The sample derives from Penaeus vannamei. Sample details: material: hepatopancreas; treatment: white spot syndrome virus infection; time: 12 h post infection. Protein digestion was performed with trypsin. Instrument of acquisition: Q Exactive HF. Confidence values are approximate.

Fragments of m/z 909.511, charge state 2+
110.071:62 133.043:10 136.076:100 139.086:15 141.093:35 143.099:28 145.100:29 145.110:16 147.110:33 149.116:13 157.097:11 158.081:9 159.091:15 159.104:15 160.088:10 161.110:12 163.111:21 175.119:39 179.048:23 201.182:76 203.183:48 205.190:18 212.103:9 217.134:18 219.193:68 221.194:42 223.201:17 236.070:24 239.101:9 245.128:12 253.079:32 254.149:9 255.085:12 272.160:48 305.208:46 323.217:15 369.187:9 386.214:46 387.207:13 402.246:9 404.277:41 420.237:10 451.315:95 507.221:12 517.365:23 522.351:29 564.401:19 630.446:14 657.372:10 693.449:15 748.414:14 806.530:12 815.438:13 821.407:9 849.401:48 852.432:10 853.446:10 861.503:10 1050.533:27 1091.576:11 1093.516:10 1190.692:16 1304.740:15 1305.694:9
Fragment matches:
451.315: y1
564.401: y2
693.449: y3
806.530: y4
1190.692: y8
1304.740: y10
272.160: b3
254.149: b3-18
Candidates, best first:
- TGLLEGGPSAEIELK[+304.2054], very likely, 90%
Mods: an iTRAQ 8-plex tag on K15
Cleavages seen: 7 of 14
Neutral mass: 1817.007 Da
Stretches of unproven order: T1-L3, L4-E5, P8-E11